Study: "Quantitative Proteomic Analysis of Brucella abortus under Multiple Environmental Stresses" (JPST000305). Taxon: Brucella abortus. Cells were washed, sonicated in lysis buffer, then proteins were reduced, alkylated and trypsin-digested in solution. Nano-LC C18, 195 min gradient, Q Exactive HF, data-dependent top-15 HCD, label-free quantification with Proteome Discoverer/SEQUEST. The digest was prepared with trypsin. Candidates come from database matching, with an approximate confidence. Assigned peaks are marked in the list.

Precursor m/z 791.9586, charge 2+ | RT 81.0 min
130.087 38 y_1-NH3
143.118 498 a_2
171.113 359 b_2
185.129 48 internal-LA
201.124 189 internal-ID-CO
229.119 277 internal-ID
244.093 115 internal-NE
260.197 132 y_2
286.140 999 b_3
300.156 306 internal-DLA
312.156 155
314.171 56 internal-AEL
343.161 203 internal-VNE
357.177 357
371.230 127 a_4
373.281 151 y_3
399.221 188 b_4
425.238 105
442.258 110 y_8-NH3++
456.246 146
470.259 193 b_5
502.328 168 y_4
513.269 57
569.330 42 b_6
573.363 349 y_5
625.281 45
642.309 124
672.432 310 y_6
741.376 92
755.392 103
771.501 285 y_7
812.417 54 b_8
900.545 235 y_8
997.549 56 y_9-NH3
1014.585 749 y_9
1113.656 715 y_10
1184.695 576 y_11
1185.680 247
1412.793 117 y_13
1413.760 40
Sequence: GIDLAVNEVVAELLK, 0.99
Modifications: none | Theoretical neutral mass: 1581.8978 Da | Precursor error: +3.1 ppm | Share of listed intensity explained: 84% | Cleavages seen: 12 of 14 | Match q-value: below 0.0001 | Organism: Brucella abortus | Neutral mass: 1581.903 Da | Order taken from the database: G1-I2, L14-K15